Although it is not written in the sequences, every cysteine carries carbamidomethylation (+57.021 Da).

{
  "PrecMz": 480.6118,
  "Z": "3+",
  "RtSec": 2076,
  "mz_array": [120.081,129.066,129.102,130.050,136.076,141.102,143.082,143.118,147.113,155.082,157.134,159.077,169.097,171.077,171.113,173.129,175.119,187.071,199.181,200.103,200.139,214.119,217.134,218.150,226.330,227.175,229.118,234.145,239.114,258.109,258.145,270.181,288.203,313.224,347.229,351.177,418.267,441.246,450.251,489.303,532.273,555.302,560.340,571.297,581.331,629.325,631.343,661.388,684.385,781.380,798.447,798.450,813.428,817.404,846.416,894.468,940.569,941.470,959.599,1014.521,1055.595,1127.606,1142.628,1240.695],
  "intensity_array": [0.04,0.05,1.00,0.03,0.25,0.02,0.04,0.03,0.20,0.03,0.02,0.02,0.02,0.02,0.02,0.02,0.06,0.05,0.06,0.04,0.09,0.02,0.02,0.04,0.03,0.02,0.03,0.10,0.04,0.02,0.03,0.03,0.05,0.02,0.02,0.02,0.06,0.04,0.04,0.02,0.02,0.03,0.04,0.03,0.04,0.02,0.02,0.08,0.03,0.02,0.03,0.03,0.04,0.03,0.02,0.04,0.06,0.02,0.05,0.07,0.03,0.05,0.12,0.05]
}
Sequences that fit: {"AKLLDTHTAAALSK": "99%"}
PTMs: none | Formula: C63H110N18O20 | Mass error: -0.6 ppm | Cleavages seen: 12 of 13 | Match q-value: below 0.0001 | Protein match: NADH:ubiquinone oxidoreductase subunit V3 (Ndufv3, G3V644) | Location: 66-79
Annotated peaks:
y(1)	147.113
y(2)	234.145
y(3)	347.229
y(4)	418.267
y(5)	489.303
y(6)	560.340
y(7)	661.388
y(8)	798.447
y(9) 2+	450.251
y(10)	1014.521
y(11)	1127.606
y(12)	1240.695
b(2)	200.139
b(3)	313.224
y(1)-H2O	129.102
y(9)-H2O 2+	441.246
y(11)-H2O 2+	555.302
AAA internal	214.119
Further peaks fit a co-eluting peptide: AADAVEDLR/2 at m/z 480.24, with b(2) 143.082, y(1) 175.119, b(3) 258.109, y(2) 288.203, y(4) 532.273, y(5) 631.343, y(7) 817.404

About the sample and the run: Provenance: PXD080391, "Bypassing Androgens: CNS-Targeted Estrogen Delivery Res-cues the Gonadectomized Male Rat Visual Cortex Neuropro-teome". Organism: Rattus norvegicus. Recorded for this sample: strain: Brown Norway; material: visual cortex; treatment: orchiectomy. Proteolytic enzyme: trypsin. Measurements were performed with Orbitrap Exploris 480 as the instrument.